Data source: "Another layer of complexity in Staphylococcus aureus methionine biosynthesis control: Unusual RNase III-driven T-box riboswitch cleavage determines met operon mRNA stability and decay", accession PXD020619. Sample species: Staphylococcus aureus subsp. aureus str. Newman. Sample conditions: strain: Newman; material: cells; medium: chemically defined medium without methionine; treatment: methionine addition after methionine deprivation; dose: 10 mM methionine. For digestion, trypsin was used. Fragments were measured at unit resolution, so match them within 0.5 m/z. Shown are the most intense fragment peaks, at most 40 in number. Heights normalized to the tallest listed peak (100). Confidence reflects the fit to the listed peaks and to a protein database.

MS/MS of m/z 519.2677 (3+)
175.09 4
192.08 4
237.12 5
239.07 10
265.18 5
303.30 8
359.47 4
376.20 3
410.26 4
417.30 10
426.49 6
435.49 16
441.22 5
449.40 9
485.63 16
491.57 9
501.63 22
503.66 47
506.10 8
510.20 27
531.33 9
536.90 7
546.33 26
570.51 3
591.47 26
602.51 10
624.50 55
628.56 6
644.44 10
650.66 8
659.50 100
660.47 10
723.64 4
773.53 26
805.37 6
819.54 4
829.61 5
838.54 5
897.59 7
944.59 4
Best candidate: THNMKDGIIELER (0.99)
Modified residues: none | Molecular formula: C65H110N20O22S | Calculated mass: 1554.7824 Da | Matched intensity: 41% | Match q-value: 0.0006 | Protein match: Pyruvate kinase (pyk, Q99TG5) | Neutral mass: 1554.781 Da | Order not fixed by the main ion series: G7-I8, L11-E12
Ion assignments: y1 175.09 | b2 239.07 | y3 417.30 | b8++ 449.40 | y12+++ 485.63 | b9++ 506.10 | y9++ 536.90 | y4 546.33 | b10++ 570.51 | y10++ 602.51 | y11-H2O++ 650.66 | y5 or y11++ 659.50 | y7 829.61 | b8 897.59 | y8 944.59